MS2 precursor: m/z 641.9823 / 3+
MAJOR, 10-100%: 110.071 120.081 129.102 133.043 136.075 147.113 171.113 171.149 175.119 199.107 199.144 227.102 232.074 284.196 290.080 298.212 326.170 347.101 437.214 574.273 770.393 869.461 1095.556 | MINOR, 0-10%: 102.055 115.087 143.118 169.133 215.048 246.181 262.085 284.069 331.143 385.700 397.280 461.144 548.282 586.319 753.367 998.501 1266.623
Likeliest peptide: VVVAC[Carbamidomethyl]EGNPEVPVHFDR
P(correct): 0.99
PTMs: carbamidomethylation on C5; Error: -3.0 ppm; Share of listed intensity explained: 87%; Backbone bonds with an ion: 10 of 16; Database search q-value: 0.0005; Taxon: Equus caballus; Neutral mass: 1922.925 Da; Order taken from the database: A4-E6, G7-N8, P12-V13, F15-D16
Fragment assignments: y1 at 175.119, y3 at 437.214, y4 at 574.273, y6 at 770.393, y6(2+) at 385.700, y7 at 869.461, y8 at 998.501, y9 at 1095.556, y9(2+) at 548.282, y11 at 1266.623, b2 at 199.144, b3 at 298.212, y6-17 at 753.367, a2 at 171.149, int VA-28 at 143.118, int VA at 171.113, int PE-28 at 199.107, int PE at 227.102, int AC[Carbamidomethyl] at 232.074, int C[Carbamidomethyl]E-28 at 262.085, int C[Carbamidomethyl]E at 290.080, int PEV at 326.170, int VAC[Carbamidomethyl] at 331.143, int C[Carbamidomethyl]EG at 347.101, int C[Carbamidomethyl]EGN at 461.144, immonium E at 102.055, immonium H at 110.071, immonium F at 120.081, immonium C(cam) at 133.043

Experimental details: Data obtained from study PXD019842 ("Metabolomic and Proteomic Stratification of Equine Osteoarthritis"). Sample from Equus caballus. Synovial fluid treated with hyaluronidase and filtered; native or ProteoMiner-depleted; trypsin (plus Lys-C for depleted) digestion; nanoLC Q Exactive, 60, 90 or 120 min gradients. Conditions of this sample: material: synovial fluid; extract: ProteoMiner depleted. Digest: trypsin. Spectra were acquired on Q Exactive.